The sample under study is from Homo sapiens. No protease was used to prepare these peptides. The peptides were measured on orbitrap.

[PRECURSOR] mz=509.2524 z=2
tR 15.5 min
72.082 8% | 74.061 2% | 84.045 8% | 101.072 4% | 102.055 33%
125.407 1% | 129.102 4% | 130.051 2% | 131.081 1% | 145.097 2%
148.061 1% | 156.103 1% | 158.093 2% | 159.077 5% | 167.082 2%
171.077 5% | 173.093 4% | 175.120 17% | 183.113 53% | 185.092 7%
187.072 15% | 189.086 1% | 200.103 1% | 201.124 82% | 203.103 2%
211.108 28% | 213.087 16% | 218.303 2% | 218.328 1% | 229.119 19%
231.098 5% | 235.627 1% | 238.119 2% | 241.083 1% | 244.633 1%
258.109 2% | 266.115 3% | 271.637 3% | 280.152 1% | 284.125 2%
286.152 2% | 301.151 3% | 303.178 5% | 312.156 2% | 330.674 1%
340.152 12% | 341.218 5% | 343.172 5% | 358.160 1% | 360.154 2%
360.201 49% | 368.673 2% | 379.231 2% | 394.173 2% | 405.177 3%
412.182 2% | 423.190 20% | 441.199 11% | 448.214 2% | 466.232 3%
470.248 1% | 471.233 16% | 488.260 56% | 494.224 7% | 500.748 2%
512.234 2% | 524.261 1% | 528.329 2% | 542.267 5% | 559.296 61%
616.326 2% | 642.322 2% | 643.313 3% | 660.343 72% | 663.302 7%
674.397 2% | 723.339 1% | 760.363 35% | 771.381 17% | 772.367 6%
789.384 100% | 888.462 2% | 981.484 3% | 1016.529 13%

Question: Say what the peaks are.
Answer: {"175.120": "y1", "303.178": "y2", "360.201": "y3", "488.260": "y4", "244.633": "y4++", "559.296": "y5", "280.152": "y5++", "660.343": "y6", "330.674": "y6++", "789.384": "y7", "888.462": "y8", "229.119": "b2", "358.160": "b3", "158.093": "y1-NH3", "286.152": "y2-NH3", "343.172": "y3-NH3", "470.248": "y4-H2O", "471.233": "y4-NH3", "542.267": "y5-NH3", "271.637": "y5-NH3++", "643.313": "y6-NH3", "771.381": "y7-H2O", "772.367": "y7-NH3", "211.108": "b2-H2O", "340.152": "b3-H2O", "441.199": "b4-H2O", "512.234": "b5-H2O", "102.055": "a1", "201.124": "a2", "145.097": "int(TA-CO)", "173.093": "int(TA)", "200.103": "int(AQ)", "203.103": "int(ET-CO)", "213.087": "int(ET-H2O)", "231.098": "int(ET)", "301.151": "int(TAQ)", "72.082": "immonium V", "74.061": "immonium T", "84.045": "immonium E-H2O", "101.072": "immonium Q"}

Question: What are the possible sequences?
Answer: EVETAQGQR
Confidence: 0.99

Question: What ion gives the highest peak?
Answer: The peak at m/z 789.384 is the ion y7, which here means the last 7 residues (ETAQGQR), charge 1+.

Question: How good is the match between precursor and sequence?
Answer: The theoretical m/z is 509.2516, which gives an error of +1.5 ppm.